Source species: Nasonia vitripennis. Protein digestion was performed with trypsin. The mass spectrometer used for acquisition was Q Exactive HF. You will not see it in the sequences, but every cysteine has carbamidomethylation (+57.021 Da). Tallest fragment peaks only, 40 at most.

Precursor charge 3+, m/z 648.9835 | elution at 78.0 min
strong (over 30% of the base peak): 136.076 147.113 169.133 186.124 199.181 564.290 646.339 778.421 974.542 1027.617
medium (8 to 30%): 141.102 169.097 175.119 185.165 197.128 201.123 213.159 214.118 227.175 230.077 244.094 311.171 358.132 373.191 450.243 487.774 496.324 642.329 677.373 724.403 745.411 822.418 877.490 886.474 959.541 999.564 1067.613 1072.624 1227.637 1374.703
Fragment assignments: y1 +K (147.11), y4 +HLV (496.32), y9 (1067.61), y10 +C (1227.64), y11 +F (1374.70), b2 +NV (214.12), a2 (186.12)
Suggested sequence: NVNDQFCTEDLLHLVK
P(correct): 90%
Formula: C84H133N23O28S; Theoretical neutral mass: 1943.9411 Da; Precursor error: -6.4 ppm; Share of listed intensity explained: 20%; Cleavages seen: 6 of 15; Protein match: Phospholipase A-2-activating protein (100122476, A0A7M7G7F3); Species: Nasonia vitripennis